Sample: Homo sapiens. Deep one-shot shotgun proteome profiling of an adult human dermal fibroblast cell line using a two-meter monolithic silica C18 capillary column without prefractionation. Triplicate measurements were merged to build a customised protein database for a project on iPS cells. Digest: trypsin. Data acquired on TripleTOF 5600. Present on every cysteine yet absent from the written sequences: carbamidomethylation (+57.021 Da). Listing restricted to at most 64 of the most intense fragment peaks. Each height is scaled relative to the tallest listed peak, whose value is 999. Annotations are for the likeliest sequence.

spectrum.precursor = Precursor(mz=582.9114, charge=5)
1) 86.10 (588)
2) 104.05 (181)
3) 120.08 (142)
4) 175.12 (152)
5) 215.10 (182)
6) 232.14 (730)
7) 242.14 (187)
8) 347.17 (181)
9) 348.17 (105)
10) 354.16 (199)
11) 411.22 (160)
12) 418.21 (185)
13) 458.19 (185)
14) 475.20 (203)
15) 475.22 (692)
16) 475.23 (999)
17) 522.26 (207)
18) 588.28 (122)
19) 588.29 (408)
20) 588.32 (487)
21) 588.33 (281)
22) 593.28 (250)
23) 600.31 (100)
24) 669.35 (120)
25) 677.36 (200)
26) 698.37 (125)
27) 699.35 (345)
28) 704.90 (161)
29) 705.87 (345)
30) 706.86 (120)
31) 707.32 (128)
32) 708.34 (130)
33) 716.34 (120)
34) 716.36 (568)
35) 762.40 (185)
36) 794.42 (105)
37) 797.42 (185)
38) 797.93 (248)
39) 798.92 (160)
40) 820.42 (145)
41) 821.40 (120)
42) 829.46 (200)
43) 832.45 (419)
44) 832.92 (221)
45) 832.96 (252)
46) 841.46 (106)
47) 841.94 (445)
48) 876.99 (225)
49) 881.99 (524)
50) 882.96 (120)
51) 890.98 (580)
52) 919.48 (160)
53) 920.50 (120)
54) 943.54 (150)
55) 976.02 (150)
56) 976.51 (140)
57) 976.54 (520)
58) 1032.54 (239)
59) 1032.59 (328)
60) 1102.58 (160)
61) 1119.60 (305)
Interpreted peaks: 175.12 is y1; 232.14 is y2; 347.17 is y3; 418.21 is y4; 475.22 is y5; 588.32 is y6; 716.36 is y7; 829.46 is y8; 593.28 is b5; 707.32 is b6; 354.16 is b6++; 820.42 is b7; 919.48 is b8; 1119.60 is b10; 677.36 is b12++; 705.87 is b13++; 762.40 is b14++; 797.93 is b15++; 890.98 is b17++; 976.02 is b19++; 458.19 is y5-NH3; 698.37 is y7-H2O; 699.35 is y7-NH3; 1102.58 is b10-NH3; 600.31 is b11-NH3++; 832.45 is b16-H2O++; 832.92 is b16-NH3++; 881.99 is b17-H2O++; 1032.54 is b20-H2O++; 86.10 is immonium L/I; 104.05 is immonium M
Candidate: SRPHDNIVISPHGIASVLGMLQLGADGR, 99%
Modifications: none | Chemical formula: C125H208N40O38S | Matched intensity: 58% | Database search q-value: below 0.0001 | Protein's organism: Homo sapiens | Observed mass: 2909.521 Da